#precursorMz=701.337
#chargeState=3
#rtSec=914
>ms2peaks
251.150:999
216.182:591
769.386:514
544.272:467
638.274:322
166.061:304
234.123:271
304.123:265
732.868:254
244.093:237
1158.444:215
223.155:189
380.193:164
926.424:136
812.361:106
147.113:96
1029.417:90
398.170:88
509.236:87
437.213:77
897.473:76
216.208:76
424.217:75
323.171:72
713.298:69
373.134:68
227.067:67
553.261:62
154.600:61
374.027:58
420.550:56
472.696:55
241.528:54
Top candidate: LHEEEPPQNMKPQPGNEK
Confidence in the match: 90%
PTMs: none
Matched intensity: 60%
Order not shown by the fragments: L1-H2, P6-M10, P12-Q13, P14-E17
Ion assignments: 251.15 b2, 769.39 y7, 544.27 y5, 638.27 b5, 732.87 y13^2, 244.09 int NE, 223.16 a2, 380.19 b3, 926.42 y16^2, 147.11 y1, 398.17 int PGNE, 509.24 b4, 437.21 int PPQN, 897.47 y8, 323.17 int PPQ

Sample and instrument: Source organism: Bos taurus. Sample conditions: material: anterior pituitary; treatment: high plane of nutrition; time: 21 weeks of age. Protein digestion was performed with trypsin. Data were collected with HCD fragmentation on Q Exactive HF.